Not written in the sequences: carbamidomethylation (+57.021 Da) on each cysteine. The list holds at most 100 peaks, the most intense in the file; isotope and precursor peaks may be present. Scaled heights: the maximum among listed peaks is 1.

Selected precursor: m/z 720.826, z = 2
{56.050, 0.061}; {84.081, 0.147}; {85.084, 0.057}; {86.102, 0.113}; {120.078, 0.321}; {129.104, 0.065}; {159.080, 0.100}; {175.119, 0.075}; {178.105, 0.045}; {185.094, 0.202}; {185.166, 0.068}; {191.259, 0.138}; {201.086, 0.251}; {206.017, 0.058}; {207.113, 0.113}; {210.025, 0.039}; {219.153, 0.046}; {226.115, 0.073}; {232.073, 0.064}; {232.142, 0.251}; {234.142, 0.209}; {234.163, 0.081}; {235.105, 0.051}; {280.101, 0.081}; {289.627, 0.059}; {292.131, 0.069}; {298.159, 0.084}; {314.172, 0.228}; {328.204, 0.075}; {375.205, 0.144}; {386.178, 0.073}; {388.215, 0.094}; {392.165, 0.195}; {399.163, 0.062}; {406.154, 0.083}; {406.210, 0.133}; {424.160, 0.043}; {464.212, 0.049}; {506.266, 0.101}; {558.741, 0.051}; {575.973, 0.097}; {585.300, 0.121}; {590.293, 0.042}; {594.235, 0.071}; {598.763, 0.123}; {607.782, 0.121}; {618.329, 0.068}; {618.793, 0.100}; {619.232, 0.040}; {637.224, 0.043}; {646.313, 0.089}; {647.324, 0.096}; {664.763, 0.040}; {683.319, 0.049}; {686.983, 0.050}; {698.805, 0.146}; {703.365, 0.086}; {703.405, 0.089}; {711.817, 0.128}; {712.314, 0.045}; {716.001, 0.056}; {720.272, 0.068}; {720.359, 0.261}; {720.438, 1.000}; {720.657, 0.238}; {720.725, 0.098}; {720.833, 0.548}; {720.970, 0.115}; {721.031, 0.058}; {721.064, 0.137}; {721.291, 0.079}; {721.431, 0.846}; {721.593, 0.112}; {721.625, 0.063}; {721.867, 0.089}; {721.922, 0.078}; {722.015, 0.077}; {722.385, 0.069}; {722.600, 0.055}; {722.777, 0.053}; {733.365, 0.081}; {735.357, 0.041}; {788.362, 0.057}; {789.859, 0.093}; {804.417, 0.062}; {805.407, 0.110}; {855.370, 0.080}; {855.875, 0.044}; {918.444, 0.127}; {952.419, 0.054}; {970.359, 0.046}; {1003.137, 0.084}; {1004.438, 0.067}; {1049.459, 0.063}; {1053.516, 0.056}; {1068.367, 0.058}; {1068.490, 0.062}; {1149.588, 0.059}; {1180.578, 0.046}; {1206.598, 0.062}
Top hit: FGSCANADILCGR
Reliability: 99%
Competing matches: none close
Chemical formula: C58H93N19O20S2 | Calculated monoisotopic mass: 1439.6286 Da | Backbone bonds with an ion: 8 of 12 | Protein match: ADAM metallopeptidase domain 21 (LOC111770448, A0A3Q2HFC8) | Protein positions: 557-569 | Species: Equus caballus
Explained peaks:
imm(F): 120.08
y1: 175.12
y2: 232.14
b3: 292.13
y3: 392.17
y5: 618.33
b6-H2O: 619.23
precursor-H2O^2+: 711.82
precursor-H2O^2+ M+1: 712.31
y6: 733.37
y7: 804.42
y8: 918.44
b10: 1049.46

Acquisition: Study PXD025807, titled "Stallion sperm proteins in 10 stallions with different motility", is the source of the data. The sample is from Equus caballus. Sample details: material: spermatozoa; method: reversed-phase UHPLC, positive ESI, Q-TOF, auto MS/MS, label-free. enzyme=trypsin. Fragmented by CID.